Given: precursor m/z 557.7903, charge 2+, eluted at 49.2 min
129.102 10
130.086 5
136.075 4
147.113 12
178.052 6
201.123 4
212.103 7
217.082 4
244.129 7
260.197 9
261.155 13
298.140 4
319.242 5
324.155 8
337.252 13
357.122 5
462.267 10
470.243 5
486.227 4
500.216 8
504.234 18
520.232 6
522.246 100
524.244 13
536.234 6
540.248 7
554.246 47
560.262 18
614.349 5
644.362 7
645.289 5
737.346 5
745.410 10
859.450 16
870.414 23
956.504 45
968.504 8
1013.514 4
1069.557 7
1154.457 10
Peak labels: 147.113 -> y1 | 260.197 -> y2 | 644.362 -> y6 | 745.410 -> y7 | 859.450 -> y8 | 956.504 -> y9 | 129.102 -> y1-H2O | 130.086 -> y1-NH3 | 470.243 -> y9-NH3 2+ | 298.140 -> int PAE
Best hit: [Carbamidomethyl]-TPNTSPAELK, 75% / something else, 25%

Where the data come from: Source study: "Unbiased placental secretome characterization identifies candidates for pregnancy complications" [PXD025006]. The sample is from Mus musculus. Digestion of the proteins employed trypsin. Spectra from Q Exactive.